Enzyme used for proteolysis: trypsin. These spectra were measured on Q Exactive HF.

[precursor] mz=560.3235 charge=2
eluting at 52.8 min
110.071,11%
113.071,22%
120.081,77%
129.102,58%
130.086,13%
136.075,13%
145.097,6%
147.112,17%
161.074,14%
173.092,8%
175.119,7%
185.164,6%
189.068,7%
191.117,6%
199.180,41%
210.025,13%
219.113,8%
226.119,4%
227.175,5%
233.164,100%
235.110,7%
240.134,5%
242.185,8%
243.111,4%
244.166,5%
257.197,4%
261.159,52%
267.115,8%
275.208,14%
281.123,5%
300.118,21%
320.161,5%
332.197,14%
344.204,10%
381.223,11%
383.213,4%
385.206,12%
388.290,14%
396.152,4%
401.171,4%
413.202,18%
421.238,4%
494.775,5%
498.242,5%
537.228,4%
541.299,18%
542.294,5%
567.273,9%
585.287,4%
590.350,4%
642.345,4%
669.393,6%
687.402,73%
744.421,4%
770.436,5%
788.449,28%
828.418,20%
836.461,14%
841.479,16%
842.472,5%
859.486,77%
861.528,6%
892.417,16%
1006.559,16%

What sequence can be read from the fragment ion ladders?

Precursor: m/z 560.3235; charge: 2+; neutral mass: 1118.632 Da.

In the y series, reading runs from the C-terminus and begins at water plus a proton (19.018):
y1 147.112: +128.094 = K
y2 275.208: +128.096 = K
y3 388.290: +113.082 = L/I
y5 590.350: +202.060 = a gap that may be A + M, or D + S (this step gives no order)
y6 687.402: +97.052 = P
y7 788.449: +101.047 = T
y8 859.486: +71.037 = A
y9 1006.559: +147.073 = F
Gap from the last y ion to MH+: 113.08 = L/I

In the b series, reading runs from the N-terminus and begins at a proton (1.007):
b2 261.159: +260.152 = a gap that may be F + L/I (this step gives no order)
b3 332.197: +71.038 = A

Result: LFATP<202.060>LKK, incomplete where a mass is shown. Leu and Ile weigh the same, so both are written L.

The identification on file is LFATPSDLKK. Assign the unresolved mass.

SD accounts for the 202.060 gap (calc. 202.059).
Calculated mass 1118.634 Da; observed 1118.632 Da.

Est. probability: 99%
Fragment matches: 147.112 -> y1 +K, 275.208 -> y2 +K, 388.290 -> y3 +L, 590.350 -> y5 +SD, 687.402 -> y6 +P, 344.204 -> y6^2+, 788.449 -> y7 +T, 859.486 -> y8 +A, 1006.559 -> y9 +F, 261.159 -> b2 +LF, 332.197 -> b3 +A, 129.102 -> y1-H2O, 130.086 -> y1-NH3, 257.197 -> y2-H2O, 669.393 -> y6-H2O, 770.436 -> y7-H2O, 841.479 -> y8-H2O, 421.238 -> y8-H2O^2+, 494.775 -> y9-H2O^2+, 233.164 -> a2, 145.097 -> int AT-CO, 173.092 -> int AT, 191.117 -> int FA-CO, 219.113 -> int FA, 242.185 -> int LK, 300.118 -> int PSD, 320.161 -> int FAT, 413.202 -> int PSDL, 541.299 -> int PSDLK, 120.081 -> F immonium